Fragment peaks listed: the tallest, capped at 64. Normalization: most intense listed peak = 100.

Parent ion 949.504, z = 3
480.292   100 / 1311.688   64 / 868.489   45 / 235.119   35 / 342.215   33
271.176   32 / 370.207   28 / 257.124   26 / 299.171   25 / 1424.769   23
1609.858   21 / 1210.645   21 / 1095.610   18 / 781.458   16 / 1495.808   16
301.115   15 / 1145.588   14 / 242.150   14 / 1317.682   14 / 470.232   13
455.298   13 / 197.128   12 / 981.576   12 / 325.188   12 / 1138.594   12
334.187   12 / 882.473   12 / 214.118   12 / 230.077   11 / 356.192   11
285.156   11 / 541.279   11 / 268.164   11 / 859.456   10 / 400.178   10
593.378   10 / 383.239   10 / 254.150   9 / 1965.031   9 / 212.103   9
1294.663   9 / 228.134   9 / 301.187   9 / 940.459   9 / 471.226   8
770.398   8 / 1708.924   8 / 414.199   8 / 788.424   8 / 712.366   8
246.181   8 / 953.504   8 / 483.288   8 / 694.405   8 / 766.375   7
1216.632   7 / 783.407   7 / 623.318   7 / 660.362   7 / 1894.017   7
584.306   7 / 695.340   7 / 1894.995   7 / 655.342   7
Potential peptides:
* GAGLALNDAVAGQVNAITDNLSSTLPHVK (99%)
Molecular formula: C122H204N36O42; Calculated monoisotopic mass: 2845.4934 Da; Share of listed intensity explained: 78%; Backbone bonds with an ion: 21 of 28; Protein: Extra-cytoplasmic Solute Receptor (bug, Q1LHJ6); Protein's organism: Cupriavidus metallidurans; Stretches of unproven order: G1-L4, N7-D8, G12-Q13, S23-T24, V28-K29
Peaks accounted for: 214.118 (int. VN), 228.134 (int. LN), 230.077 (int. ND), 235.119 (int. PH), 242.150 (int. AGL), 246.181 (y2), 257.124 (int. AGQ), 271.176 (a4), 285.156 (int. GQV), 299.171 (b4), 301.115 (int. NDA), 334.187 (int. PHV), 342.215 (a5), 356.192 (int. VAGQ), 370.207 (b5), 383.239 (y3), 414.199 (int. ALND), 455.298 (a6), 480.292 (y4), 483.288 (b6), 593.378 (y5), 695.340 (b8-NH3), 712.366 (b8), 766.375 (b9-NH3), 781.458 (y7), 783.407 (b9), 868.489 (y8), 882.473 (b10), 953.504 (b11), 981.576 (y9), 1095.610 (y10), 1138.594 (b13), 1210.645 (y11), 1294.663 (y12-NH3), 1311.688 (y12), 1424.769 (y13), 1495.808 (y14), 1609.858 (y15), 1708.924 (y16), 1894.017 (y18), 1965.031 (y19)

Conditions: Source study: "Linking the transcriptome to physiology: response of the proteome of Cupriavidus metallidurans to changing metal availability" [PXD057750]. Organism of origin: Cupriavidus metallidurans CH34. Conditions of this sample: medium: Tris-buffered mineral salt medium with sodium gluconate. Proteolytic enzyme: trypsin. Fragmentation was carried out by HCD, with Orbitrap Exploris 480 as the instrument.